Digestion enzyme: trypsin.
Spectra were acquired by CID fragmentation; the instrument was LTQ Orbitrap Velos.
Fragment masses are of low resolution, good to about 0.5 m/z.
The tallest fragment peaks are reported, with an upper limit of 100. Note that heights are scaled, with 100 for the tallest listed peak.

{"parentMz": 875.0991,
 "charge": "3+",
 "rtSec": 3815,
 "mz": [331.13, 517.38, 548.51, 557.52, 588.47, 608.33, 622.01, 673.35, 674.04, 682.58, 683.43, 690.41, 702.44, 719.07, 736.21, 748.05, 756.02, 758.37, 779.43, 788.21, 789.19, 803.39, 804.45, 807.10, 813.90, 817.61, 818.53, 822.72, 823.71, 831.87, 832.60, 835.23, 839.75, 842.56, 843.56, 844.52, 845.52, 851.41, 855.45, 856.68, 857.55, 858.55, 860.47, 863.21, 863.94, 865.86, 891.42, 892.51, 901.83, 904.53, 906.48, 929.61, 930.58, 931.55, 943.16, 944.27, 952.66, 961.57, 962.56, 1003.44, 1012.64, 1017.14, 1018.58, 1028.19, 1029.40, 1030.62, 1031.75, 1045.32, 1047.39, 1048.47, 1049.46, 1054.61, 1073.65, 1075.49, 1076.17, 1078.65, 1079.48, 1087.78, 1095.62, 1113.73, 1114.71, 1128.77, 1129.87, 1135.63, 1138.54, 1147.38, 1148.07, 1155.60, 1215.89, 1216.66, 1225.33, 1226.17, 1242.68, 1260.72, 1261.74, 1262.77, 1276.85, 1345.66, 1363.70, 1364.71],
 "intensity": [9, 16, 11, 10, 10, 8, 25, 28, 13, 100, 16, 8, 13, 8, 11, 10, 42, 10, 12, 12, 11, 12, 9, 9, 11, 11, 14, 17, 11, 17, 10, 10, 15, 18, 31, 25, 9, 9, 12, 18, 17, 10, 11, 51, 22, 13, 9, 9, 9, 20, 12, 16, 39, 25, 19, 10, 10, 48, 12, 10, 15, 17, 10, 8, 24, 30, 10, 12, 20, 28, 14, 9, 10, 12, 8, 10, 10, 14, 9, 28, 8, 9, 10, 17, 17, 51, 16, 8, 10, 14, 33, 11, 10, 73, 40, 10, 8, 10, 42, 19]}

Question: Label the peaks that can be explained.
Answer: {"y4": 517.38, "b11²⁺": 557.52, "y5": 588.47, "y13²⁺": 682.58, "y6": 702.44, "y14²⁺": 756.02, "y7": 803.39, "b17²⁺": 860.47, "y16²⁺": 863.21, "y8": 904.53, "y9": 961.57, "y9 M+1": 962.56, "b10": 1012.64, "b20²⁺": 1018.58, "b11-H2O": 1095.62, "b11": 1113.73, "b11 M+1": 1114.71, "y11": 1135.63, "b22²⁺": 1147.38, "b24²⁺": 1225.33, "b12-H2O": 1242.68, "b12": 1260.72, "b12 M+1": 1261.74, "y13": 1363.70, "y13 M+1": 1364.71}

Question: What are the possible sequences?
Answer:
- LGALKGDDELTFPMSSGTTNAWGVR, very strong